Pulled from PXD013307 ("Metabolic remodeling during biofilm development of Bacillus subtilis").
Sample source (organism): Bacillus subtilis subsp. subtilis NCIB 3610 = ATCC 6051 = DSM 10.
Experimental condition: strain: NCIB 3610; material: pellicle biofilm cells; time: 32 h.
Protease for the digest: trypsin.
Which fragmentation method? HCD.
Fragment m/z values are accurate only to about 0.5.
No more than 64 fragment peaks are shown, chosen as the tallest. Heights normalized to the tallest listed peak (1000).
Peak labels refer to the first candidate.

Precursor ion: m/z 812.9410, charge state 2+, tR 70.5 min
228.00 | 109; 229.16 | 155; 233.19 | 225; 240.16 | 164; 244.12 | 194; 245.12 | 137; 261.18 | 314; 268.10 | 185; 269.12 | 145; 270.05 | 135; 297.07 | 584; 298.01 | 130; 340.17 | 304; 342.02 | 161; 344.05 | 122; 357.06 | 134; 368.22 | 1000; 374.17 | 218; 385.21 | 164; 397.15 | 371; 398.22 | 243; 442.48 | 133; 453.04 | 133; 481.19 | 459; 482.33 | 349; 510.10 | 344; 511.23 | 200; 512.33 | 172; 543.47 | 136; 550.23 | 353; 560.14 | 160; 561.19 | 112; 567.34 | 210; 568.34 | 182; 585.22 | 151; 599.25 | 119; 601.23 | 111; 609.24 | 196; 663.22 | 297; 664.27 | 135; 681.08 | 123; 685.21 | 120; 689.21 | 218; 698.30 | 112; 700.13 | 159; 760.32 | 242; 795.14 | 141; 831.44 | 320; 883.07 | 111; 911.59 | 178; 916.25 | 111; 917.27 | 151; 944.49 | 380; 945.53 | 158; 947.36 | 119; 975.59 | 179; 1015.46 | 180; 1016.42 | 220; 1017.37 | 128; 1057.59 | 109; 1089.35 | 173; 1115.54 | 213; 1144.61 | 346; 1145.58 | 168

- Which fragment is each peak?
  261.18 (y(2)), 374.17 (y(3)), 560.14 (y(4)), 689.21 (y(5)), 760.32 (y(6)), 831.44 (y(7)), 944.49 (y(8)), 1057.59 (y(9)), 1144.61 (y(10)), 297.07 (b(3)), 368.22 (b(4)), 481.19 (b(5)), 244.12 (y(2)-NH3), 550.23 (b(6)-H2O), 663.22 (b(7)-H2O), 340.17 (a(4)), 945.53 (y(8) iso1), 1145.58 (y(10) iso1)

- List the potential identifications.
  (-17.03)-QNAALSILAAEWLNK
Conf.: confident, 99%
Next best: none in contention